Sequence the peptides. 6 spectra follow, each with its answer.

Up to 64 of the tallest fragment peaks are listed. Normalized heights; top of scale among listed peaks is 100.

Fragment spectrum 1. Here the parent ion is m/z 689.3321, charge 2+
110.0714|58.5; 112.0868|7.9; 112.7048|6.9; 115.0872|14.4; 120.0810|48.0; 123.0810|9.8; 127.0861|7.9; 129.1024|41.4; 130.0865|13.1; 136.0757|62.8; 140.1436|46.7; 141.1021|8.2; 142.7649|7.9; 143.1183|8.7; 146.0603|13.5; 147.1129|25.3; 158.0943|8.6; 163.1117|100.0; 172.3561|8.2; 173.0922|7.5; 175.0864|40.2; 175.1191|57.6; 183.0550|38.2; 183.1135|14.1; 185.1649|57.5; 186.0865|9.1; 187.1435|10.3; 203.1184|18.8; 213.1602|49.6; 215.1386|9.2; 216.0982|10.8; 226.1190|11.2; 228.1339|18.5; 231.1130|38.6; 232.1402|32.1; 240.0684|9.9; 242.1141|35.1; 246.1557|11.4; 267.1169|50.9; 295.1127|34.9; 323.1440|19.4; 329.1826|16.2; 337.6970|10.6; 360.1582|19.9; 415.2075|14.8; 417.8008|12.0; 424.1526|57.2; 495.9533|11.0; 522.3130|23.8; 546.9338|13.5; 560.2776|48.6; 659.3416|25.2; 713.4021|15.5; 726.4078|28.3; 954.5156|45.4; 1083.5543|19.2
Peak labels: y1 +R (175.1191), y4 +PIH (522.3130), y6 +GF (726.4078), y8 +VE (954.5156), y9 +E (1083.5543), b2 +M[Oxidation]F (295.1127), b3 +E (424.1526), y1-NH3 (158.0943), b2-CH4SO (231.1130), b3-CH4SO (360.1582), a2 (267.1169), imm(H) (110.0714), imm(R-NH3) (112.0868), imm(F) (120.0810)
Proposed peptide: M[Oxidation]FEVEGFPIHR - 0.98
PTMs: oxidation on M1 | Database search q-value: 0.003 | Residues whose order the peaks leave open: M1-F2, V4-E5, G6-F7, P8-H10

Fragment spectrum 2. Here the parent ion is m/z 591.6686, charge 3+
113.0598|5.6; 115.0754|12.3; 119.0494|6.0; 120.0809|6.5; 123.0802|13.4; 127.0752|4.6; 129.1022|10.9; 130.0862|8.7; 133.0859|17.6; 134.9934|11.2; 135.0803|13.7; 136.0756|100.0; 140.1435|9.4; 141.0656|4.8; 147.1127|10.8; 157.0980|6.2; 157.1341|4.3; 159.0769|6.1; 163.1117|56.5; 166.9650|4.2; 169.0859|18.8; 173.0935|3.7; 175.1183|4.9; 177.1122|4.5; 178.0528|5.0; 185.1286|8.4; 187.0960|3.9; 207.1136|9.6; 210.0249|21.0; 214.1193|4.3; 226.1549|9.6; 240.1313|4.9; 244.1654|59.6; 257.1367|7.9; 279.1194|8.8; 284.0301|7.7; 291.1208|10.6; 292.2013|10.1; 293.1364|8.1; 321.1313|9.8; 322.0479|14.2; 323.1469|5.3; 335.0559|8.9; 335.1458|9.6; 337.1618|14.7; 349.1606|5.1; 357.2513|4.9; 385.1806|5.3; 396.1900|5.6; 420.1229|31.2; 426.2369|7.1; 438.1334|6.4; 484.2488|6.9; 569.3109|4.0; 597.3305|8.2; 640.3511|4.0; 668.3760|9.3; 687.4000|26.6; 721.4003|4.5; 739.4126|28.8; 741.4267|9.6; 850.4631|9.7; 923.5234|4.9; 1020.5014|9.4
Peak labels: y1 +K (147.1127), y2 +P (244.1654), y3 +I (357.2513), y7 (687.4000), y8 +Y (850.4631), b2 +VG (157.0980), b3 +G (214.1193), b6 +AQA (484.2488), b7 +I (597.3305), b8 +A (668.3760), b9 +A (739.4126), b11 +LA (923.5234), y1-NH3 (130.0862), y2-H2O (226.1549), b5-NH3 (396.1900), b9-H2O (721.4003), a2 (129.1022), imm(Y) (136.0756)
Proposed peptide: VGGAQAIAALAYGTATIPK - 0.99
PTMs: none | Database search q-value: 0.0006 | Residues whose order the peaks leave open: V1-G2, A4-A6, L10-A11, G13-T16

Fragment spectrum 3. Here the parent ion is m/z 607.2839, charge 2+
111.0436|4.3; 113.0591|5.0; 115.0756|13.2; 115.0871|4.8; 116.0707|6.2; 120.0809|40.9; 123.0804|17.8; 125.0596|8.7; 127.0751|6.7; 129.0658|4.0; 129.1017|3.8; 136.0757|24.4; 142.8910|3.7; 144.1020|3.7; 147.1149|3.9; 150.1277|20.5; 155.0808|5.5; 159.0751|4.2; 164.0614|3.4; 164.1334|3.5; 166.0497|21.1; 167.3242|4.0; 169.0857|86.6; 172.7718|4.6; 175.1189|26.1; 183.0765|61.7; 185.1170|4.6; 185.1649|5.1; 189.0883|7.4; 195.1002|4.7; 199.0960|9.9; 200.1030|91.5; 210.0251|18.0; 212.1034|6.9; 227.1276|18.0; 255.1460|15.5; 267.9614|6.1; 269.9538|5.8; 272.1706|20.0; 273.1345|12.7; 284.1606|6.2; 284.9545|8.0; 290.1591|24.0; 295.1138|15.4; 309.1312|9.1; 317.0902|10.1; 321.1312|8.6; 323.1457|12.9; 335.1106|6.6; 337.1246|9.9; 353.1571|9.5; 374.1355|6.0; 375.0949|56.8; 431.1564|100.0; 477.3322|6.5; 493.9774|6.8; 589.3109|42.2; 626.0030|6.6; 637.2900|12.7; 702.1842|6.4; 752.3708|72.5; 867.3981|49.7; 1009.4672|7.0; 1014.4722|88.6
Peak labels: y1 +R (175.1189), y2 +P (272.1706), y5 +GPY (589.3109), y6 +Y (752.3708), y7 +D (867.3981), y8 +F (1014.4722), b2 +AQ (200.1030), y2-NH3 (255.1460), b2-NH3 (183.0765), internal GP (155.0808), imm(F) (120.0809), imm(Y) (136.0757)
Proposed peptide: AQFDYGPYPR - 0.99
PTMs: none | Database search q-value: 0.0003 | Residues whose order the peaks leave open: A1-Q2, G6-Y8

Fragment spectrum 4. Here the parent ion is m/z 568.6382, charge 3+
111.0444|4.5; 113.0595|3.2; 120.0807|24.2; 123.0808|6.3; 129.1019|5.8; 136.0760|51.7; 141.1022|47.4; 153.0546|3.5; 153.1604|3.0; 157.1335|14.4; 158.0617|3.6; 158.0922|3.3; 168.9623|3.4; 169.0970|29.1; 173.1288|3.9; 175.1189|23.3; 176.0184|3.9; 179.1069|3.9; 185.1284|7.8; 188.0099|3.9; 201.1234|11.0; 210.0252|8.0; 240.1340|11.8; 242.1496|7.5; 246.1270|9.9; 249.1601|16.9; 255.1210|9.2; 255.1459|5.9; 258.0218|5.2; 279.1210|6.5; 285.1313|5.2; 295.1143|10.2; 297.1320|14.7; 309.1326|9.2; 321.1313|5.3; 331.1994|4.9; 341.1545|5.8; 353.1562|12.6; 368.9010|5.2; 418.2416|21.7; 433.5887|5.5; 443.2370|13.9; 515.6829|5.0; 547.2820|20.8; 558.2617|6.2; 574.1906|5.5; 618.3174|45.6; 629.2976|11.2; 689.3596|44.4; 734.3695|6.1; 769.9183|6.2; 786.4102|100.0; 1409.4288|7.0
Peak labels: y1 +R (175.1189), y4 +TAA (418.2416), y5 +E (547.2820), y6 +A (618.3174), y7 +A (689.3596), y8 +P (786.4102), b6 (734.3695), y1-NH3 (158.0922), a2 (249.1601), internal AP-CO (141.1022), internal LA-CO (157.1335), internal AP (169.0970), internal TV-CO (173.1288), internal LA (185.1284), internal TV (201.1234), internal APA (240.1340), internal LQ (242.1496), imm(Y) (136.0760)
Proposed peptide: YLQTVELAPAAETAAR - 0.90
PTMs: none | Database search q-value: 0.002 | Residues whose order the peaks leave open: Y1-E6, L7-A8, T13-A15

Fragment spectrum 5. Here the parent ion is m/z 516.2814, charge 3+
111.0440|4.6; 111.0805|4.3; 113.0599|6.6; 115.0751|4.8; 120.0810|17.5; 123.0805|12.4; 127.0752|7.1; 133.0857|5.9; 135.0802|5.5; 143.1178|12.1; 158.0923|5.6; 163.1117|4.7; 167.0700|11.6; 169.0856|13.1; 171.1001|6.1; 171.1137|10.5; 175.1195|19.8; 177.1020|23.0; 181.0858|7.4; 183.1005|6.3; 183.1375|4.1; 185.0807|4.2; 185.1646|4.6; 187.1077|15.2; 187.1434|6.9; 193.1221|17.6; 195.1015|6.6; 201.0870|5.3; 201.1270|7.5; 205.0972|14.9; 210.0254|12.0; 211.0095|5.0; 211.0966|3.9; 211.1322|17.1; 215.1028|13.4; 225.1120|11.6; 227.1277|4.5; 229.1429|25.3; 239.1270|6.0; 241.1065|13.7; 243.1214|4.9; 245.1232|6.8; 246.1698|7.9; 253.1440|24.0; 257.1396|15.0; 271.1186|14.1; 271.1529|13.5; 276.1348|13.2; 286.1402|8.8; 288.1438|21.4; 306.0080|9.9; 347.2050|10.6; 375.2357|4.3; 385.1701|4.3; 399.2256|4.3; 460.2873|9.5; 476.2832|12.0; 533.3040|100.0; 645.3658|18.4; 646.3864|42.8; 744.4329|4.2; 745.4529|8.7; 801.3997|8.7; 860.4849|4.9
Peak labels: y1 +R (175.1195), y3 +AT (347.2050), y4 +L (460.2873), y6 +GQ (645.3658), y7 +V (744.4329), b2 +GF (205.0972), b3 +A (276.1348), y1-NH3 (158.0923), a2 (177.1020), imm(F) (120.0810)
Proposed peptide: GFAVVAEEVGQLATR - 0.99
PTMs: none | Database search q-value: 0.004 | Residues whose order the peaks leave open: G1-F2, V4-E8, G10-Q11, A13-T14

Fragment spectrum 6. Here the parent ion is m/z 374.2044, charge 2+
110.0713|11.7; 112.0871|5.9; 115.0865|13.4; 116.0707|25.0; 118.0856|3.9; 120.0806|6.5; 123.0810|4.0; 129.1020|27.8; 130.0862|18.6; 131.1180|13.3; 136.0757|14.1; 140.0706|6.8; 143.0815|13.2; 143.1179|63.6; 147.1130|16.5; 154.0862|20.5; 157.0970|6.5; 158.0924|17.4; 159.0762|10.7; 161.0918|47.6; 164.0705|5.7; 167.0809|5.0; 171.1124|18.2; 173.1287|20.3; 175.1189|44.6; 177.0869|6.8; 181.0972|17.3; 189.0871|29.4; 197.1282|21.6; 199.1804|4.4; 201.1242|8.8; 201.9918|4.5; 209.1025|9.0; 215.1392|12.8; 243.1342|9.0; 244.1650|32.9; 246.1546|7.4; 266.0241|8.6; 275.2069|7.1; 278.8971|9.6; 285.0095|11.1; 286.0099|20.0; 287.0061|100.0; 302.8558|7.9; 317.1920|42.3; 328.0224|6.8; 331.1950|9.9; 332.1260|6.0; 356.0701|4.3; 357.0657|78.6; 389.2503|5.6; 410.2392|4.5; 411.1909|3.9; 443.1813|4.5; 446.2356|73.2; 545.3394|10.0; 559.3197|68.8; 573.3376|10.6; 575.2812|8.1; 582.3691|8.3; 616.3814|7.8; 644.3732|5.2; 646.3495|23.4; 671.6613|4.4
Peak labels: y1 +R (175.1189), y2 +A (246.1546), y3 +A (317.1920), y4 +E (446.2356), y5 +L (559.3197), y6 +S (646.3495), b2 +TS (189.0871), y1-NH3 (158.0924), a2 (161.0918), imm(R-NH3) (112.0871)
Proposed peptide: TSLEAAR - 0.99
PTMs: none | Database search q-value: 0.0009 | Residues whose order the peaks leave open: none

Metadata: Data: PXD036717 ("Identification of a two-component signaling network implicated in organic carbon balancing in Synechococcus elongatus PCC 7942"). Organism: Synechococcus elongatus PCC 7942 = FACHB-805. Enzymatic digestion was performed using trypsin. Instrument | Q Exactive. Fragment peaks have been charge-reduced to 1+ wherever their charge could be determined.